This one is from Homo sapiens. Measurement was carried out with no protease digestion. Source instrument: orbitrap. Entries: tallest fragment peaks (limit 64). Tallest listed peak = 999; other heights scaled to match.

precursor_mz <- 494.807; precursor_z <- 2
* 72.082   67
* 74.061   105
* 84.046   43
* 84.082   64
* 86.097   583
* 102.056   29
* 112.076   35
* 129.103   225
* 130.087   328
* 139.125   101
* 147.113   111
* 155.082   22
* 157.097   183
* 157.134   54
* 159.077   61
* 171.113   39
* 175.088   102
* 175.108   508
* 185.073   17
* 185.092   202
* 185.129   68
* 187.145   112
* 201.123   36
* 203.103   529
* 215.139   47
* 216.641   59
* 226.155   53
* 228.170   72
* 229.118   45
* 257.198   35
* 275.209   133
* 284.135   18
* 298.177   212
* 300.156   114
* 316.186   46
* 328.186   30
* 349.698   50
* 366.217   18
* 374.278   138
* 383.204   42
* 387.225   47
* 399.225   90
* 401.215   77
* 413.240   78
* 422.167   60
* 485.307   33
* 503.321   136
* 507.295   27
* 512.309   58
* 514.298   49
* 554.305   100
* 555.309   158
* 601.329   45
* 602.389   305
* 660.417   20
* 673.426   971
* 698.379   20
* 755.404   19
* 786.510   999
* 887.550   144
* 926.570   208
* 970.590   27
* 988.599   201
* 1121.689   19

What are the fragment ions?
V immonium 72.082
a1+ 74.061
E-H2O immonium 84.046
K-NH3 immonium 84.082
L/I immonium 86.097
E immonium 102.056
y1-H2O+ 129.103
y1-NH3+ 130.087
y1+ 147.113
int. IA-CO 157.134
int. AV 171.113
a2+ 175.108
b2-H2O+ 185.092
int. IA 185.129
int. TI-CO 187.145
int. VE-CO 201.123
b2+ 203.103
int. TI 215.139
int. VK 228.170
int. VE 229.118
y2-H2O+ 257.198
y2+ 275.209
b3-H2O+ 298.177
int. AVE 300.156
b3+ 316.186
int. VEV 328.186
y3+ 374.278
b4+ 387.225
int. AVEV 399.225
b8-NH3++ 413.240
y4-H2O+ 485.307
y4+ 503.321
y5+ 602.389
y6+ 673.426
y7+ 786.510
y8+ 887.550

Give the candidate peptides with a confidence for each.
TTIAVEVKK 99%

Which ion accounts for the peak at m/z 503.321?
m/z 503.321, ion y4+, the last 4 residues (EVKK), charge 1+.

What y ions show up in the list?
y1, y2, y3, y4, y5, y6, y7 and y8.

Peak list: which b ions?
b2, b3 and b4.